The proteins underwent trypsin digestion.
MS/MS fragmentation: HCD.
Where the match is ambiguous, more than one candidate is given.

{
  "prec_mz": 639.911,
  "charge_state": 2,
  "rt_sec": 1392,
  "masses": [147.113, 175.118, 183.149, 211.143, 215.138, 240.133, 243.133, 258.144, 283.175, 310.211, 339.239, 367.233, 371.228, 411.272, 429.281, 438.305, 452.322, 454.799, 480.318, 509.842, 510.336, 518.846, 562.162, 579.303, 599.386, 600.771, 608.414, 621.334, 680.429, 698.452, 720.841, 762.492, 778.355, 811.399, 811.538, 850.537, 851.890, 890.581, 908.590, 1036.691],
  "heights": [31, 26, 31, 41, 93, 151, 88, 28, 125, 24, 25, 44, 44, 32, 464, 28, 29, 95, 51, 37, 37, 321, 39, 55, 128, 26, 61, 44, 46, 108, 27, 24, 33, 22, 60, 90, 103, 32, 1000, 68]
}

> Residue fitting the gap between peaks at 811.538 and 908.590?
Delta = 97.052; match: proline (P) (residue mass 97.053).

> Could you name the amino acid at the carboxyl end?
Lysine [K].

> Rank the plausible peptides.
LEKPIVGIPGKK
Posterior probability: 99%

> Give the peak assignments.
147.113 = y1; 429.281 = y4; 599.386 = y6; 698.452 = y7; 811.538 = y8; 908.590 = y9; 454.799 = y9++; 1036.691 = y10; 518.846 = y10++; 243.133 = b2; 371.228 = b3; 680.429 = b6; 850.537 = b8; 411.272 = y4-H2O; 510.336 = y10-NH3++; 215.138 = a2; 183.149 = int(PI-CO); 211.143 = int(PI); 240.133 = int(EK-H2O); 258.144 = int(EK); 283.175 = int(PGK); 310.211 = int(PIV); 339.239 = int(KPI); 367.233 = int(PIVG); 438.305 = int(KPIV); 480.318 = int(PIVGI)

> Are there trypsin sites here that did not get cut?
1 altogether: after K11.